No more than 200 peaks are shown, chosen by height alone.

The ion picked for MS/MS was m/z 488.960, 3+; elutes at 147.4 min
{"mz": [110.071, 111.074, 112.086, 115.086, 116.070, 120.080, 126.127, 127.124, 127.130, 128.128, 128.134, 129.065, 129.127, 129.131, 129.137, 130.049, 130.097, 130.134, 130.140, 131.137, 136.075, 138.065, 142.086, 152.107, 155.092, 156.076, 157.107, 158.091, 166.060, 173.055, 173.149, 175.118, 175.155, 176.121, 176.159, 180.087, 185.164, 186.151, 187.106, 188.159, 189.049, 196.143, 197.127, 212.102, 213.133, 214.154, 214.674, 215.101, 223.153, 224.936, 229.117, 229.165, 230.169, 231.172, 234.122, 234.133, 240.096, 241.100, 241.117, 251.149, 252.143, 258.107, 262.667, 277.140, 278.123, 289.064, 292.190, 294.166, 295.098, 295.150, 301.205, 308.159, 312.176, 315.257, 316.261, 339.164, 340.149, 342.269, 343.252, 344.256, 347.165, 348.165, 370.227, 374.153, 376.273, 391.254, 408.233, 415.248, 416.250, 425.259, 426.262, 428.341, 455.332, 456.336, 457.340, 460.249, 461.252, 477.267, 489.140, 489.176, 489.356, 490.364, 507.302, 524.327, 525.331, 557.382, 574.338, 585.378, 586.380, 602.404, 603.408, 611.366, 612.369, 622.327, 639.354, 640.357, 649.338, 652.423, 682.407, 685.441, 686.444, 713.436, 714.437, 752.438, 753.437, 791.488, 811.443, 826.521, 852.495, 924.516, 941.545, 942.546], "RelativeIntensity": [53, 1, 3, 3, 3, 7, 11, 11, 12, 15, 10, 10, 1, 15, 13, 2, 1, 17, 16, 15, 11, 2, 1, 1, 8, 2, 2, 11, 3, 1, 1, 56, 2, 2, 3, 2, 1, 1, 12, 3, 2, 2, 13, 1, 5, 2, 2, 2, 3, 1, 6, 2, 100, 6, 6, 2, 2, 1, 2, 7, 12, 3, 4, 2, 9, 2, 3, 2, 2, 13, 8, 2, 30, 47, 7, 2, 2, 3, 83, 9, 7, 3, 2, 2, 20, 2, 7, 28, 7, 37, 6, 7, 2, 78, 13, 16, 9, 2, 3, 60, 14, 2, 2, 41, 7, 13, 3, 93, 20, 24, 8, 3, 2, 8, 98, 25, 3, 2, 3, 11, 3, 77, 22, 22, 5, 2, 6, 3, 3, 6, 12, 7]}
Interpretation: (tmt)-ILEQIDVIHR
Estimated probability: 99%
Modified residues: a TMT 6/10/11-plex tag on the N-terminus
Molecular formula: C63[13C]4H114N17[15N]O18
Calculated mass: 1463.8663 Da
Intensity explained: 76%
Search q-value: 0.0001
Organism: Rattus norvegicus
Order taken from the database: none
Ions assigned: imm. H 110.071, imm. H iso1 111.074, imm. R-NH3 112.086, reporter 126.127, reporter 127.124, reporter 127.130, reporter 128.128, reporter 128.134, reporter 129.127, reporter 129.131, reporter 129.137, reporter 130.134, reporter 130.140, reporter 131.137, y1-H2O 157.107, y1-NH3 158.091, y1 175.118, y1 iso1 176.121, DV-CO internal 187.106, y3^2+ 213.133, DV internal 215.101, IH-CO internal 223.153, ID internal 229.117, whole tag 230.169, whole tag iso1 231.172, EQ-H2O internal 240.096, IH internal 251.149, EQ internal 258.107, y4^2+ 262.667, y2-H2O 294.166, y2-NH3 295.150, y2 312.176, a1 315.257, a1 iso1 316.261, b1 343.252, b1 iso1 344.256, y3-NH3 408.233, y3 425.259, y3 iso1 426.262, a2 428.341, b2 456.336, b2 iso1 457.340, y4-NH3 507.302, y4 524.327, y4 iso1 525.331, a3 557.382, b3 585.378, b3 iso1 586.380, y5-NH3 622.327, y5 639.354, y5 iso1 640.357, a4 685.441, a4 iso1 686.444, b4 713.436, b4 iso1 714.437, y6 752.438, y6 iso1 753.437, b5 826.521, b6-NH3 924.516, b6 941.545, b6 iso1 942.546

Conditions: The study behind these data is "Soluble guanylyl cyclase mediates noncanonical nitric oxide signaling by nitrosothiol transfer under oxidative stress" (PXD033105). Organisms in this study: Mus musculus and Rattus norvegicus. Protease: trypsin. What were the spectra measured on? Q Exactive HF.